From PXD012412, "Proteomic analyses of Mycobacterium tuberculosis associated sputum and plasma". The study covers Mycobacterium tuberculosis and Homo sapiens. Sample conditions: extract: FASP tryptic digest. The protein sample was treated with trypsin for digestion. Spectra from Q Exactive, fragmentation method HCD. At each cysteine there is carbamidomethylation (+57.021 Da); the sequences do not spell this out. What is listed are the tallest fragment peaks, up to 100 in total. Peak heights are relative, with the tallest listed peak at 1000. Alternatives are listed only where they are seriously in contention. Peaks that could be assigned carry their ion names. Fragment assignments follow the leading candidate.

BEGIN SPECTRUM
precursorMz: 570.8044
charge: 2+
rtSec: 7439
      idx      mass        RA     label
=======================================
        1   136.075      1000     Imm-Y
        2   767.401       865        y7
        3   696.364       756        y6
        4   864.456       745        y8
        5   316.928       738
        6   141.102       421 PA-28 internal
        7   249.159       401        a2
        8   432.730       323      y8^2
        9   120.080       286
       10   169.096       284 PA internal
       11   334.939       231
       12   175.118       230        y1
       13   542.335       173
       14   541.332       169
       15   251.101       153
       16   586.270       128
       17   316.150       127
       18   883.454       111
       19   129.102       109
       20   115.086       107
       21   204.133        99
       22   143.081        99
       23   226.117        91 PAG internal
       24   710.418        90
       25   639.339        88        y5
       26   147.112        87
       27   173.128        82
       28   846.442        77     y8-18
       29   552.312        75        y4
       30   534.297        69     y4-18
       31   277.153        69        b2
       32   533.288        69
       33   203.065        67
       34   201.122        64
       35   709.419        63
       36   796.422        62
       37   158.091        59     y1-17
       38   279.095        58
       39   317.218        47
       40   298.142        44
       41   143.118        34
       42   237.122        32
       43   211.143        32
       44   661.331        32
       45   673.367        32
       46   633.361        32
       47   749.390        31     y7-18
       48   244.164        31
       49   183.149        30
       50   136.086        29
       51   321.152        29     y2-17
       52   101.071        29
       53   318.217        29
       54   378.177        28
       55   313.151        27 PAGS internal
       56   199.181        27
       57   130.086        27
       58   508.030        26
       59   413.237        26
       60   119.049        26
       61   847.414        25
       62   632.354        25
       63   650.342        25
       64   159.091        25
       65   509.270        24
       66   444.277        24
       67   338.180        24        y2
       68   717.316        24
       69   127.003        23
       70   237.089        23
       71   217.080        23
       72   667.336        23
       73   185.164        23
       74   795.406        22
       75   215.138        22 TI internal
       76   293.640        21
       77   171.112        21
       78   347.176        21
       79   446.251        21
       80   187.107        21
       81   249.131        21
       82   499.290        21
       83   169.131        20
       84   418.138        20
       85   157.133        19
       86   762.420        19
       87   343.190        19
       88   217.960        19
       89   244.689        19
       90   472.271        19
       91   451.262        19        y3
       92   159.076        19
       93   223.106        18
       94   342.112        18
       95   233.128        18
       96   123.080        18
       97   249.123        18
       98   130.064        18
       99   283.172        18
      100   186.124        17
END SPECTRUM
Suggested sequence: LYPAGSTIYR
ID confidence: 99%
Modified residues: none | Chemical formula: C53H81N13O15 | Monoisotopic mass: 1139.5975 Da | Matched intensity: 56% | Bonds covered: 8 of 9 | Protein match: Mucin-5AC (MUC5AC, P98088) | Location: 4790-4799 | Order not shown by the fragments: L1-Y2